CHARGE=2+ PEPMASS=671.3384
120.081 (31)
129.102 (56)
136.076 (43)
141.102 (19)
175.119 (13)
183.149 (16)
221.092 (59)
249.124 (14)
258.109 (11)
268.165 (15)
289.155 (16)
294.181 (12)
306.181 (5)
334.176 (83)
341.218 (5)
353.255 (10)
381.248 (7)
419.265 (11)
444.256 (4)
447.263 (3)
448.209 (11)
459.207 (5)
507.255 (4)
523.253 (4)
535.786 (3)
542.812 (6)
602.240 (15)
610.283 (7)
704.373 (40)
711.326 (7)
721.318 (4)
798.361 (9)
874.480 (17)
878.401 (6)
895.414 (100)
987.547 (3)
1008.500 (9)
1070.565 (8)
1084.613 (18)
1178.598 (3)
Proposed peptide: YGLLPSTSNDFK, almost certain, 99%
Precursor mass error: +0.8 ppm | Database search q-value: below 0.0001
Ion assignments: 895.41 [y_8]; 334.18 [b_3]; 221.09 [b_2]; 129.10 [y_1-H2O]; 136.08 [Imm-Y]; 120.08 [Imm-F]; 602.24 [internal-PSTSND]; 294.18 [y_2]; 448.21 [y_8++]; 419.27 [a_4]; 1008.50 [y_9]; 798.36 [y_7]; 381.25 [internal-GLLP]; 711.33 [y_6]; 610.28 [y_5]; 306.18 [a_3]; 523.25 [y_4]; 447.26 [b_4]; 1178.60 [y_11]
Apparently also in the isolation window: EQPLGLPYPATR (2+), giving 175.12 [y_1]; 258.11 [b_2]; 444.26 [y_4]; 704.37 [y_6]; 874.48 [y_8]; 1084.61 [y_10]

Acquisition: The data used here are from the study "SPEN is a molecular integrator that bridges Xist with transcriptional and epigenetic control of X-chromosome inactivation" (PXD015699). The sample is from Mus musculus. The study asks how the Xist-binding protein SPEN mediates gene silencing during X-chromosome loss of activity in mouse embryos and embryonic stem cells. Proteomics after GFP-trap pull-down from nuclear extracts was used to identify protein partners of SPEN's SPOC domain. The digestion used trypsin. Acquisition: HCD on Q Exactive HF-X.